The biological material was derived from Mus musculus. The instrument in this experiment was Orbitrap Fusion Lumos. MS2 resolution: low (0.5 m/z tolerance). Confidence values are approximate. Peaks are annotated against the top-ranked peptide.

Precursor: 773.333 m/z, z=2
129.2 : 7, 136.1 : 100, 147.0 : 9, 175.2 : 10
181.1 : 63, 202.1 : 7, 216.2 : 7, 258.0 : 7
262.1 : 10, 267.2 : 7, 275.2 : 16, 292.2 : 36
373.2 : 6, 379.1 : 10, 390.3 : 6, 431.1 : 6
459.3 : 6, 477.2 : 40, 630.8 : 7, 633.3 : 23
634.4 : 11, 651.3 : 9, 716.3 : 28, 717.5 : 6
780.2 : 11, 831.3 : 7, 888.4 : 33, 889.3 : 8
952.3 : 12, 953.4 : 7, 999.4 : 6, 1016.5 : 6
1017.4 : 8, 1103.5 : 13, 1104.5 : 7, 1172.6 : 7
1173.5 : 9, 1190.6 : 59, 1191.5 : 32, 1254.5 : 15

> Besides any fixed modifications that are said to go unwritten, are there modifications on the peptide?
Yes, report oxidation on M8.

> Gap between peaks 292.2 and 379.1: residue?
The observed gap, 86.9, agrees with the residue mass of serine (S), 87.0.

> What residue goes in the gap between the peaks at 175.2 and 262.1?
The interval measures 86.9 and matches serine (S), residue mass 87.0.

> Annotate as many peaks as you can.
175.2 [y1] | 262.1 [y2] | 390.3 [y3] | 477.2 [y4] | 633.3 [y6] | 780.2 [y7] | 1254.5 [y12] | 292.2 [b2] | 379.1 [b3] | 651.3 [b6] | 373.2 [y3-NH3] | 459.3 [y4-H2O] | 275.2 [b2-NH3] | 952.3 [y9 or b9-H2O] | 634.4 [y6 isotope]

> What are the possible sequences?
YQSSQGDM(+15.99)GVSQSR (prob. 0.99)

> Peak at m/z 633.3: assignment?
m/z 633.3 is due to y6, that is, the last 6 residues (GVSQSR), charge 1+.

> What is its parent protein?
Protein TANC2 (Tanc2, A2A690), residues 1648 to 1661.

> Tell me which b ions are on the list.
b2, b3 and b6.

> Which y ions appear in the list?
y1, y2, y3, y4, y6, y7 and y12.